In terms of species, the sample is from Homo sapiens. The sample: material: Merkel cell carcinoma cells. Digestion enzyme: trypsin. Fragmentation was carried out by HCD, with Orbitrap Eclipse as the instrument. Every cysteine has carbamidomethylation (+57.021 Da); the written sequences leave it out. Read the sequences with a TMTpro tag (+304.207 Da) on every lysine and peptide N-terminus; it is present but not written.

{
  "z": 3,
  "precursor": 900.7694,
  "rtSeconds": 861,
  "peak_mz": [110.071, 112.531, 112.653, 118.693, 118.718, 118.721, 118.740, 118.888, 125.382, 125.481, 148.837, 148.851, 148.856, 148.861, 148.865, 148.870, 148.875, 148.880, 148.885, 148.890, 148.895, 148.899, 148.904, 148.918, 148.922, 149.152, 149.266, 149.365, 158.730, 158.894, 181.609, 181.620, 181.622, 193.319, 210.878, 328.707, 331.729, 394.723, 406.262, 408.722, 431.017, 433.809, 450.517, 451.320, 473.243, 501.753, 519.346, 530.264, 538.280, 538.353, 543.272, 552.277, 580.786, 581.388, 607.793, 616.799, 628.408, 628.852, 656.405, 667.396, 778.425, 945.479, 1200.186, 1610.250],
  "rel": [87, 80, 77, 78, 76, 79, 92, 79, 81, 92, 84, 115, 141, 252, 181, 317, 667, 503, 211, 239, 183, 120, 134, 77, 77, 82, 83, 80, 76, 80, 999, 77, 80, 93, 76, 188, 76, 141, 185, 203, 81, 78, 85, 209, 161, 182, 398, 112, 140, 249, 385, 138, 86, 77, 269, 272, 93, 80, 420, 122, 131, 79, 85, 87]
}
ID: TLHCEGTEINSDDEQESK
Confidence: firm, 99%
Alternatives: none
PTMs: only the fixed ones
Chemical formula: C98[13C]14H180N26[15N]4O44S
Calculated monoisotopic mass: 2699.2841 Da
Precursor error: +0.8 ppm
Backbone bonds with an ion: 11 of 17
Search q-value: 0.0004
Protein: Condensin complex subunit 3 (NCAPG, Q9BPX3)
Residues: 664-681
Species: Homo sapiens
Observed mass: 2699.286 Da
Order not fixed by the main ion series: I9-Q15
Peaks accounted for: 110.071: H immonium; 328.707: b3^2+; 406.262: b1; 408.722: b4^2+; 451.320: y1; 473.243: b5^2+; 501.753: b6^2+; 519.346: b2; 538.353: y2; 543.272: b7-H2O^2+; 552.277: b7^2+; 607.793: b8-H2O^2+; 616.799: b8^2+; 628.408: a3; 656.405: b3; 667.396: y3; 778.425: y4-NH3; 945.479: b5